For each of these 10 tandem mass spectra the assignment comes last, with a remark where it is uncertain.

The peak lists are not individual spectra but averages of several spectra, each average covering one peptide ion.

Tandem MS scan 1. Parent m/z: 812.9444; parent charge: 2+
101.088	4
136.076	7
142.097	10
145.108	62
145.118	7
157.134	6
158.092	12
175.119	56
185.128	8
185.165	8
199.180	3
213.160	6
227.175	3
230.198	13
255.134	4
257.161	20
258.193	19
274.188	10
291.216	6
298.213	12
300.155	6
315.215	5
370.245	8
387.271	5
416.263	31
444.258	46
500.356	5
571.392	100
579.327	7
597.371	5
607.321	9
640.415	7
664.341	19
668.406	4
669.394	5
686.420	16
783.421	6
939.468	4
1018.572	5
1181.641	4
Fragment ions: 175.119 [y1 +R], 274.188 [y2 +V], 387.271 [y3 +I], 500.356 [y4 +L], 571.392 [y5 +A], 686.420 [y6 +N(+0.98)], 1018.572 [y9 +GFQ], 1181.641 [y10 +Y], 258.193 [b1 +(+144.10)-L], 315.215 [b2 +G], 444.258 [b3 +E], 607.321 [b4 +Y], 664.341 [b5 +G], 939.468 [b7 +FQ], 158.092 [y1-17], 257.161 [y2-17], 370.245 [y3-17], 669.394 [y6-17], 230.198 [a1], 416.263 [a3], 579.327 [a4], 157.134 [internal-AL-28], 185.128 [internal-AL], 185.165 [internal-IV-28], 199.180 [internal-LI-28], 213.160 [internal-IV], 227.175 [internal-LI], 298.213 [internal-ALI], 300.155 [internal-N(+0.98)AL], 136.076 [imm. Y], 145.108 [whole tag]
Potential peptides:
#1 (+144.10)-LGEYGFQN(+0.98)ALIVR: 99%
Calculated monoisotopic mass: 1623.8742 Da

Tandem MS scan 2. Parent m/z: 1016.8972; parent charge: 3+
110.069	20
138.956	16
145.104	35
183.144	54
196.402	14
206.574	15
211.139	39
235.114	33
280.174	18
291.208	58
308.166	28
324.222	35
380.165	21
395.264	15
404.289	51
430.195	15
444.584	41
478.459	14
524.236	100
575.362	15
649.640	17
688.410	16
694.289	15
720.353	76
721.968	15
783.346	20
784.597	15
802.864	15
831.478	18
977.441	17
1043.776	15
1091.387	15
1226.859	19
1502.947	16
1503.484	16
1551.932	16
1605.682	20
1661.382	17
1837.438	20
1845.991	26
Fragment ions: 291.208 [y1 +K(+144.10)], 404.289 [y2 +L], 688.410 [y4 +HF], 308.166 [b1 +(+144.10)-Y], 524.236 [b3 +SE], 720.353 [b5-18], 280.174 [a1], 324.222 [internal-PIL], 110.069 [imm. H], 145.104 [whole tag]
Potential peptides:
#1 (+144.10)-YSEITFPILAPDPATNK(+144.10)DVHFLK(+144.10): 60%

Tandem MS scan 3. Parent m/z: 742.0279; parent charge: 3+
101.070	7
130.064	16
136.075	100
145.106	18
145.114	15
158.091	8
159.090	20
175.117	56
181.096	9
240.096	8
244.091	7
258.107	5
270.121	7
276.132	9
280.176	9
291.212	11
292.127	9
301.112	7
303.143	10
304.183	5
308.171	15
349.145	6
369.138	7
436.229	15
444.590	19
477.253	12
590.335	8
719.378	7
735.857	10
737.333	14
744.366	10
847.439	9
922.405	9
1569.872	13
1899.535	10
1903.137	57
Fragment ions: 175.117 [y1 +R], 304.183 [y4(2+) +IYR], 744.366 [y11(2+)], 308.171 [b1 +(+144.10)-Y], 436.229 [b2 +Q], 737.333 [b4 +WD], 922.405 [b6 +QG], 158.091 [y1-17], 477.253 [y3-17], 590.335 [y4-17], 719.378 [y5-17], 847.439 [y6-17], 735.857 [y11-17(2+)], 280.176 [a1], 240.096 [internal-QE-18], 244.091 [internal-DQ], 258.107 [internal-QE], 276.132 [internal-FQ], 301.112 [internal-DQG], 349.145 [internal-QGY], 101.070 [imm. Q], 136.075 [imm. Y], 159.090 [imm. W], 145.106 [whole tag]
Potential peptides:
#1 (+144.10)-YQWDQGYFQQEIYRR: 90%
Calculated monoisotopic mass: 2223.0619 Da | From protein: Photosystem II CP47 reaction center protein (psbB, P56777)

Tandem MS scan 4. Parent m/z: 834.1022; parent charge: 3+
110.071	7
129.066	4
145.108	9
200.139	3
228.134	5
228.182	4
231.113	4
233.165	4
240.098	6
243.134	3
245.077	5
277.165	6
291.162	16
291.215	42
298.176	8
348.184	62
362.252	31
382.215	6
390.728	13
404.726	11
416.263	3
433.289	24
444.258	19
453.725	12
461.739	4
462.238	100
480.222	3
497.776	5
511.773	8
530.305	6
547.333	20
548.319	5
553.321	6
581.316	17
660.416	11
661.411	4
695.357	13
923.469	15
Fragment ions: 291.215 [y1 +K(+144.10)], 362.252 [y2 +A], 433.289 [y3 +A], 547.333 [y4 +N], 660.416 [y5 +I], 444.258 [b3 +(+144.10)-LGE], 581.316 [b4 +H], 291.162 [b4(2+)], 695.357 [b5 +N], 348.184 [b5(2+)], 404.726 [b6(2+) +I], 923.469 [b7 +D], 462.238 [b7(2+)], 511.773 [b8(2+) +V], 530.305 [y4-17], 453.725 [b7-17(2+)], 416.263 [a3], 553.321 [a4], 200.139 [internal-NI-28], 228.134 [internal-NI], 243.134 [internal-LE], 245.077 [internal-N(+0.98)E], 480.222 [internal-HNID], 110.071 [imm. H], 145.108 [whole tag], 661.411 [y5 13C]
Potential peptides:
#1 (+144.10)-LGEHNIDVLEGN(+0.98)EQFINAAK(+144.10): 55%
#2 (+144.10)-LGEHNIDVLEGNEQ(+0.98)FINAAK(+144.10): 45%
Same sequence; the site is what is uncertain.

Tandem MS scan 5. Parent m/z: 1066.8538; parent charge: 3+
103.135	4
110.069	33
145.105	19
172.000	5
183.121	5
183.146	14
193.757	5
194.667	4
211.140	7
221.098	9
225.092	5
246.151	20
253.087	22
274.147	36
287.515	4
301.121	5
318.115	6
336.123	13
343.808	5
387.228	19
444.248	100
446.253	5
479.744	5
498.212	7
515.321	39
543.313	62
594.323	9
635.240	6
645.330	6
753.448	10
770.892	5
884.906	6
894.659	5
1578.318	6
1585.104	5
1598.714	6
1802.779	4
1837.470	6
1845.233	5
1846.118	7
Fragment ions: 274.147 [b1 +(+144.10)-E], 387.228 [b2 +L], 444.248 [b3 +G], 543.313 [b4 +V], 753.448 [b6 +PI], 318.115 [y2-17], 246.151 [a1], 515.321 [a4], 183.146 [internal-PI-28], 211.140 [internal-PI], 225.092 [internal-SH], 253.087 [internal-HD], 301.121 [internal-HY], 110.069 [imm. H], 145.105 [whole tag]
Potential peptides:
#1 (+144.10)-ELGVPIVM(+15.99)HDYLTGGFTANTSLSHYC(+57.02)R: 60%

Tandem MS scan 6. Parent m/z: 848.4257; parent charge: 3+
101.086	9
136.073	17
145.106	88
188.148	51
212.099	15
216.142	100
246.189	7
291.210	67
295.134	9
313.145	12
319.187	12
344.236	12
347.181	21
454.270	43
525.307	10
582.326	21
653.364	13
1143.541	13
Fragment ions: 291.210 [y1 +K(+144.10)], 454.270 [y2 +Y], 525.307 [y3 +A], 582.326 [y4 +G], 653.364 [y5 +A], 216.142 [b1 +(+144.10)-A], 347.181 [b2 +M], 188.148 [a1], 319.187 [a2], 212.099 [internal-PN], 295.134 [internal-PNT-18], 313.145 [internal-PNT], 136.073 [imm. Y], 145.106 [whole tag]
Potential peptides:
#1 (+144.10)-AMPNTLMFRPADGNETAGAYK(+144.10): 90%
Calculated monoisotopic mass: 2542.2552 Da | From protein: Transketolase-1, chloroplastic (TKL-1, Q8RWV0)

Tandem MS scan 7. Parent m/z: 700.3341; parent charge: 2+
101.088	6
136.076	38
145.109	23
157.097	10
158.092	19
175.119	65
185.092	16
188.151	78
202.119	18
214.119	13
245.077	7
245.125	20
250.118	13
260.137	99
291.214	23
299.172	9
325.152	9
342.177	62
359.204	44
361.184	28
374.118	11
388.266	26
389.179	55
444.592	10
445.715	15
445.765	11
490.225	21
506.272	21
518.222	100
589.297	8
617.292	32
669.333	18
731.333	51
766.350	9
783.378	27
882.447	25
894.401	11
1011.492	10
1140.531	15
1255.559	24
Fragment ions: 175.119 [y1 +R], 359.204 [y3 +PS], 506.272 [y4 +F], 669.333 [y5 +Y], 783.378 [y6 +N], 882.447 [y7 +V], 1011.492 [y8 +E], 1140.531 [y9 +E], 260.137 [b1 +(+144.10)-D], 389.179 [b2 +E], 518.222 [b3 +E], 617.292 [b4 +V], 731.333 [b5 +N], 894.401 [b6 +Y], 158.092 [y1-17], 245.125 [y2-17], 342.177 [y3-17], 766.350 [y6-17], 361.184 [a2], 490.225 [a3], 589.297 [a4], 157.097 [internal-PS-28], 185.092 [internal-PS], 214.119 [internal-VN], 136.076 [imm. Y], 145.109 [whole tag]
Potential peptides:
#1 (+144.10)-DEEVNYFPSR: 99%
Calculated monoisotopic mass: 1398.6537 Da

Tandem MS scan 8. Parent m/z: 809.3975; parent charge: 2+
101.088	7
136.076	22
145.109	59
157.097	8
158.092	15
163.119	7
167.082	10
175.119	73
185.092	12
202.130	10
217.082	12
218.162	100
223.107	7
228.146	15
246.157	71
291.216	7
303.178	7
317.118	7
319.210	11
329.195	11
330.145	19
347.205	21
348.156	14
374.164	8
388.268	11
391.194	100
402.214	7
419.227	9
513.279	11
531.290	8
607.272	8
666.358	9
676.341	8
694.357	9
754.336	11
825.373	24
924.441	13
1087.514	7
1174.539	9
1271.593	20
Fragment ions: 175.119 [y1 +R], 391.194 [y3 +SE], 607.272 [y5 +TD], 754.336 [y6 +F], 825.373 [y7 +A], 924.441 [y8 +V], 1087.514 [y9 +Y], 1174.539 [y10 +S], 1271.593 [y11 +P], 246.157 [b1 +(+144.10)-T], 347.205 [b2 +T], 531.290 [b4 +PS], 694.357 [b5 +Y], 158.092 [y1-17], 374.164 [y3-17], 329.195 [b2-18], 513.279 [b4-18], 676.341 [b5-18], 218.162 [a1], 319.210 [a2], 666.358 [a5], 157.097 [internal-PS-28], 167.082 [internal-PS-18], 185.092 [internal-PS], 217.082 [internal-TD], 330.145 [internal-PSY-18], 348.156 [internal-PSY], 419.227 [internal-VAFT], 136.076 [imm. Y], 145.109 [whole tag]
Potential peptides:
#1 (+144.10)-TTPSYVAFTDSER: 99%
Calculated monoisotopic mass: 1616.7804 Da

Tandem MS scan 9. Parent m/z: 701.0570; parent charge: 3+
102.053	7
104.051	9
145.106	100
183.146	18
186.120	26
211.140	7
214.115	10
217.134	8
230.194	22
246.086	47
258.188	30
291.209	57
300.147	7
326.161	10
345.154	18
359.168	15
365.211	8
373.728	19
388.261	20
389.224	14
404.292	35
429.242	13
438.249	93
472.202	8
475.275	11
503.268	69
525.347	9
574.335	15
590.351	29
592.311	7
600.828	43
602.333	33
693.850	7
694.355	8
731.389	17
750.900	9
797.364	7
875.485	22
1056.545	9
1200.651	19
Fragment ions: 291.209 [y1 +K(+144.10)], 404.292 [y2 +I], 590.351 [y4 +GE], 373.728 [y5(2+) +R], 875.485 [y6 +E], 438.249 [y6(2+)], 1200.651 [y9 +PID], 600.828 [y9(2+)], 693.850 [y11(2+) +GE], 258.188 [b1 +(+144.10)-I], 389.224 [b2 +M], 503.268 [b3 +N], 602.333 [b4 +V], 365.211 [y5-17(2+)], 429.242 [y6-18(2+)], 592.311 [y9-17(2+)], 230.194 [a1], 475.275 [a3], 574.335 [a4], 183.146 [internal-PI-28], 186.120 [internal-NV-28], 211.140 [internal-PI], 214.115 [internal-NV], 246.086 [internal-MN], 300.147 [internal-LGE], 326.161 [internal-PID], 345.154 [internal-MNV], 472.202 [internal-ERGE], 102.053 [imm. E], 104.051 [imm. M], 145.106 [whole tag], 694.355 [y11(2+) 13C]
Potential peptides:
#1 (+144.10)-IMNVLGEPIDERGEIK(+144.10): 99%
Calculated monoisotopic mass: 2100.1493 Da

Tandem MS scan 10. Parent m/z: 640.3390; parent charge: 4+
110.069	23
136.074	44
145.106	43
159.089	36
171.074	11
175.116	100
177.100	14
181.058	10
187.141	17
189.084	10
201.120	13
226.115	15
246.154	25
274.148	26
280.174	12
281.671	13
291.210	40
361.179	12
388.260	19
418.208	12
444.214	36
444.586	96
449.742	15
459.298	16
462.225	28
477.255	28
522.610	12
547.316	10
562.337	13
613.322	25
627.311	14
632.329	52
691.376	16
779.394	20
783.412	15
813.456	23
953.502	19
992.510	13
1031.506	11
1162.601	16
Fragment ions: 175.116 [y1 +R], 562.337 [y3 +K(+144.10)D], 281.671 [y3(2+)], 691.376 [y4 +E], 953.502 [y6 +YV], 477.255 [y6(2+)], 783.412 [y11(2+)], 522.610 [y11(3+)], 992.510 [y15(2+)], 274.148 [b1 +(+144.10)-E], 361.179 [b2 +S], 462.225 [b3 +T], 632.329 [b5 +LG], 779.394 [b6 +F], 444.214 [b3-18], 246.154 [a1], 171.074 [internal-ST-18], 189.084 [internal-ST], 136.074 [imm. Y], 145.106 [whole tag]
Potential peptides:
#1 (+144.10)-ESTLGFVDLLRDDYVEK(+144.10)DR: 99%
Calculated monoisotopic mass: 2557.3268 Da | From protein: Ribulose bisphosphate carboxylase large chain (rbcL, O03042)

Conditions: The sample is from Arabidopsis thaliana. Fragmentation used: HCD.